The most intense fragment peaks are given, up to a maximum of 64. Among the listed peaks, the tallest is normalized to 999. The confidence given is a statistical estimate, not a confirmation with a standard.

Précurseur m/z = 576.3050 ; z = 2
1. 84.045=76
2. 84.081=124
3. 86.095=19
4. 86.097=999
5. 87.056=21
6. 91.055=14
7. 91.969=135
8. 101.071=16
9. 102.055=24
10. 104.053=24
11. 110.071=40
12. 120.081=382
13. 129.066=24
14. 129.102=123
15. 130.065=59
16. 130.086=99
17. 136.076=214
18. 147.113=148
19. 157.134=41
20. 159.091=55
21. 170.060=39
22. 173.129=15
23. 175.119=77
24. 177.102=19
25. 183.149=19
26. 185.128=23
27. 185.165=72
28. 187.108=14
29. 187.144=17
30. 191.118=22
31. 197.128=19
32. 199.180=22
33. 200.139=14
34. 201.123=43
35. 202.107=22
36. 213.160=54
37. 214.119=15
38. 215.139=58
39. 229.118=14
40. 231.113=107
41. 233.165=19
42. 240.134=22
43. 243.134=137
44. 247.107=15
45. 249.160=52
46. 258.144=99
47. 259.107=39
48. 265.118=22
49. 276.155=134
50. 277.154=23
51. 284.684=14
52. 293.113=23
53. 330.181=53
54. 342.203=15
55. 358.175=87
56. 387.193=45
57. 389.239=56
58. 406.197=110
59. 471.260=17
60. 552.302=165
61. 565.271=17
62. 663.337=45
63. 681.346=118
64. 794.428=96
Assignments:
147.113: y_1 +K
276.155: y_2 +E
389.239: y_3 +L
552.302: y_4 +Y
681.346: y_5 +E
794.428: y_6 +L
259.107: b_2 +[Gln->pyro-Glu]-QF
358.175: b_3 +V
471.260: b_4 +L
129.102: y_1-H2O
130.086: y_1-NH3
258.144: y_2-H2O
663.337: y_5-H2O
84.045: a_1
231.113: a_2
330.181: a_3
185.165: int VL-CO
213.160: int VL
215.139: int LE-CO
243.134: int LE
249.160: int YL-CO
265.118: int EY-CO
277.154: int YL
293.113: int EY
342.203: int VLE
406.197: int LEY
84.081: immonium K-NH3
86.097: immonium L/I
101.071: immonium Q
102.055: immonium E
120.081: immonium F
136.076: immonium Y
Sequence: [Gln->pyro-Glu]-QFVLEYLEK
Match confidence: very high, 99%
Elemental formula: C56H82N10O16; Theoretical neutral mass: 1150.5910 Da; Error: +3.8 ppm

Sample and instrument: The enzyme used for digestion was trypsin. The peptide ions were fragmented by HCD; the mass spectrometer was Q Exactive.